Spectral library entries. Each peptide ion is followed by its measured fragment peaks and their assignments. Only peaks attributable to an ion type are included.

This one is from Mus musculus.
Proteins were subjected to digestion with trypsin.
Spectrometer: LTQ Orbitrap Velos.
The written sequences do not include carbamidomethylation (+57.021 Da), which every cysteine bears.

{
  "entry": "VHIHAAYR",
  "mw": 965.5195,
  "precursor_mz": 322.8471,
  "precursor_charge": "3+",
  "mz_array": [72.081, 86.097, 110.071, 112.087, 136.076, 158.092, 175.119, 223.155, 237.134, 251.150, 309.160, 338.182, 409.218, 480.255, 617.314],
  "intensity_array": [453, 470, 736, 89, 125, 222, 999, 382, 92, 205, 116, 97, 170, 225, 165],
  "assignment": ["immonium V", "immonium L/I", "immonium H", "immonium R-NH3", "immonium Y", "y1-NH3+", "y1+", "int(HI-CO)", "b2+", "int(HI)", "y5++", "y2+", "y3+", "y4+", "y5+"]
}
Assignment confidence: 0.99

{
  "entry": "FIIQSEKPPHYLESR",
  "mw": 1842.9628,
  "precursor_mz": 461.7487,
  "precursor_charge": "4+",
  "mz_array": [136.076, 175.119, 233.163, 262.152, 402.702, 451.231, 499.757, 504.280, 667.335, 804.409, 901.458, 998.503],
  "intensity_array": [999, 361, 591, 373, 206, 244, 385, 261, 384, 190, 334, 644],
  "assignment": ["immonium Y", "y1+", "a2+", "y2+", "y6++", "y7++", "y8++", "y4+", "y5+", "y6+", "y7+", "y8+"]
}
Assignment confidence: 0.99

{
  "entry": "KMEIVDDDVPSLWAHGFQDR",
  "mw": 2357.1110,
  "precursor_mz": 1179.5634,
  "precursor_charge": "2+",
  "mz_array": [175.119, 260.143, 371.174, 374.173, 389.184, 474.274, 502.268, 601.342, 622.294, 716.367, 759.354, 830.389, 946.417, 1016.470, 1216.593, 1313.626],
  "intensity_array": [249, 87, 159, 128, 176, 178, 141, 104, 277, 95, 257, 253, 144, 206, 87, 999],
  "assignment": ["y1+", "b2+", "b3-H2O+", "int(MEI)", "b3+", "a4+", "b4+", "b5+", "y5+", "b6+", "y6+", "y7+", "b8+", "y8+", "y10+", "y11+"]
}
Assignment confidence: 0.99